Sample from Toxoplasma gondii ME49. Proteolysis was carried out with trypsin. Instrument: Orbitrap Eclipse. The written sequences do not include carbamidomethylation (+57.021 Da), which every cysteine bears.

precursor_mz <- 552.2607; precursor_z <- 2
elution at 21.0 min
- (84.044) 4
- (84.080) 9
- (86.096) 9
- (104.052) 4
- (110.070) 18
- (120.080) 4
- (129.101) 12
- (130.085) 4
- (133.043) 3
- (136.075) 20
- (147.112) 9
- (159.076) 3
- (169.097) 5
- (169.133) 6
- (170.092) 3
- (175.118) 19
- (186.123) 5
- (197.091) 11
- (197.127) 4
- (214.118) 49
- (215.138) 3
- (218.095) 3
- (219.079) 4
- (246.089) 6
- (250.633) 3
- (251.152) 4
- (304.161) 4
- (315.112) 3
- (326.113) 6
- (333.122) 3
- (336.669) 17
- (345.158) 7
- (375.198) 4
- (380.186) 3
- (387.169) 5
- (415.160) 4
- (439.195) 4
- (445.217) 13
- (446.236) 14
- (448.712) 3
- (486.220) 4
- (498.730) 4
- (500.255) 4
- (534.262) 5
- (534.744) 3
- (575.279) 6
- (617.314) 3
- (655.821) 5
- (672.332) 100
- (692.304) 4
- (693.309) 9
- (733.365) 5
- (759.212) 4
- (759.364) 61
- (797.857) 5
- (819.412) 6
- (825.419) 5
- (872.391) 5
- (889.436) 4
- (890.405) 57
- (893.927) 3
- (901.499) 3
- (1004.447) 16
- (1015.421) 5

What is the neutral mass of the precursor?
It is 1102.507 Da, since (m/z − 1.00728) × 2 gives that value.

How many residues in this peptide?
It contains 10 residues.

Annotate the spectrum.
y6 = 672.332, y7 = 759.364, y8 = 890.405, b2 = 214.118, y1 = 175.118, y6++ = 336.669, y9 = 1004.447, y4 = 446.236, b2-NH3 = 197.091, b3 = 345.158, y5 = 575.279, internal NM = 246.089, y8-H2O = 872.391, a2 = 186.123, imm E-H2O = 84.044, imm M = 104.052, y2 = 304.161, internal MS = 219.079, b4-NH3 = 415.160, y3 = 375.198, internal NMS-H2O = 315.112, y7++ = 380.186, internal NMS = 333.122, internal NM-CO = 218.095

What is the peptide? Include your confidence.
1. VNMSPEAAER, probability 0.99

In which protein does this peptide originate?
Eukaryotic translation initiation factor 3 subunit E (TGME49_273520, A0A125YQR2), residues 454 to 463.

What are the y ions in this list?
y1, y2, y3, y4, y5, y6, y7, y8 and y9.

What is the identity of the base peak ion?
The identity of the m/z 672.332 peak is y6: the last 6 residues (PEAAER), charge 1+.

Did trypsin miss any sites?
None present.